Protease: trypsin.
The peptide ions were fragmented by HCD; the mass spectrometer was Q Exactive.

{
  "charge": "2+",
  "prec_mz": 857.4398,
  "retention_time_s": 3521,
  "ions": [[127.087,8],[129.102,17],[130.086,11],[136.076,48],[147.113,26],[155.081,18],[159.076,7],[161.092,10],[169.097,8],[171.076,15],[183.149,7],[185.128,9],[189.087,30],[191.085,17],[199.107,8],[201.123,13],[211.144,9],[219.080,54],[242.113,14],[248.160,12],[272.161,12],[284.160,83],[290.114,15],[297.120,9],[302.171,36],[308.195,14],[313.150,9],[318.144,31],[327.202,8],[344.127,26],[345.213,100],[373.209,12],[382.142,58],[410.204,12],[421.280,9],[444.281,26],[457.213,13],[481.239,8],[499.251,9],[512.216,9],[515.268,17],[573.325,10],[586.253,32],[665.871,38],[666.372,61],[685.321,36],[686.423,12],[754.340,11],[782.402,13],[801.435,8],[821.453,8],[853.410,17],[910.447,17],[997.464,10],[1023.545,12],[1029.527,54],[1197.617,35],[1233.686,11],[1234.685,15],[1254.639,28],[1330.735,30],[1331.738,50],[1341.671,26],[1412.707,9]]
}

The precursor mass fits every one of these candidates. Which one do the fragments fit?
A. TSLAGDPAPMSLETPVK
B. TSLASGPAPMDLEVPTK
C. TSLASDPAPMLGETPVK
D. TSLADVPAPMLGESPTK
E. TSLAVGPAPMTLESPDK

Choice B (TSLASGPAPMDLEVPTK).

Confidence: confident, 99%
Labelled peaks:
345.213,y3
284.160,b3-H2O
1029.527,y9
302.171,b3
685.321,internal PMDLEV
1197.617,y11
586.253,internal PMDLE
189.087,b2
1254.639,y12
1341.671,y13
147.113,y1
344.127,internal PMD
444.281,y4
155.081,internal GP
515.268,y9^2
129.102,y1-H2O
171.076,b2-H2O
242.113,internal SGP
201.123,internal SL
457.213,internal PMDL
782.402,b9
272.161,internal SLA
248.160,y2
373.209,b4
130.086,y1-NH3
573.325,y5
161.092,a2
313.150,internal ASGP
499.251,b6-H2O
512.216,internal PAPMD
185.128,internal LA
1412.707,y14
199.107,internal PT
801.435,y7
327.202,y3-H2O
127.087,internal GP-CO
169.097,internal PA
159.076,internal AS